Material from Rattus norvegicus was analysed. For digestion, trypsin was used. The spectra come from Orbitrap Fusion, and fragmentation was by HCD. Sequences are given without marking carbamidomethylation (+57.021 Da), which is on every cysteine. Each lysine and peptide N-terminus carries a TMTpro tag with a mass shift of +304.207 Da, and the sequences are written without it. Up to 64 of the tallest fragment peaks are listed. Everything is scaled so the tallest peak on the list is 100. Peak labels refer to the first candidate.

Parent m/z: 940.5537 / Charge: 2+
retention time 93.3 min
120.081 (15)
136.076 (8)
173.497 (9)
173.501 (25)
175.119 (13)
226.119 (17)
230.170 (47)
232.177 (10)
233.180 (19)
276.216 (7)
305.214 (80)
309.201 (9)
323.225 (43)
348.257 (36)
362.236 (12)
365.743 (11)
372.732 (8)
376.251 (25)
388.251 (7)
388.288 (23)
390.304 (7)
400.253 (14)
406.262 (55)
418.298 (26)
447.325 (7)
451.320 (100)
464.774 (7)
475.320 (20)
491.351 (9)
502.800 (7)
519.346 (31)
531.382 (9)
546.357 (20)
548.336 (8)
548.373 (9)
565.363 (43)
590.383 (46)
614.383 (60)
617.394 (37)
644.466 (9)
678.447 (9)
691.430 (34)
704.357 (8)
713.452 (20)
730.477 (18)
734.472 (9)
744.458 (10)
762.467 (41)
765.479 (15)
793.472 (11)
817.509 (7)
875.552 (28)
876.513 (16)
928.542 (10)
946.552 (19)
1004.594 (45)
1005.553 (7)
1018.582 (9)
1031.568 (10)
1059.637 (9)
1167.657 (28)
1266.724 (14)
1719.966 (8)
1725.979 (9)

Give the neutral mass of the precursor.
1879.093 Da, where the mass equals 2 times (m/z − 1.00728).

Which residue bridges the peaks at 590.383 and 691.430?
Gap 101.047: threonine (T), residue mass 101.048.

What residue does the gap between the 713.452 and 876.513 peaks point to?
Gap of 163.061 observed, consistent with residue mass 163.063 for tyrosine (Y).

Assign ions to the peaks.
451.320: y1+ +K | 614.383: y2+ +Y | 713.452: y3+ +V | 876.513: y4+ +Y | 1005.553: y5+ +E | 406.262: b1+ +T | 519.346: b2+ +I | 590.383: b3+ +A | 691.430: b4+ +T | 762.467: b5+ +A | 875.552: b6+ +L | 1004.594: b7+ +E | 1167.657: b8+ +Y | 1266.724: b9+ +V | 744.458: b5-H2O+ | 491.351: a2+ | 734.472: a5+ | 136.076: immonium Y | 305.214: intact tag

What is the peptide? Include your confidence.
TIATALEYVYK
Estimated probability: 99%

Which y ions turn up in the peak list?
y1, y2, y3, y4 and y5.

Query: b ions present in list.
b1, b2, b3, b4, b5, b6, b7, b8 and b9.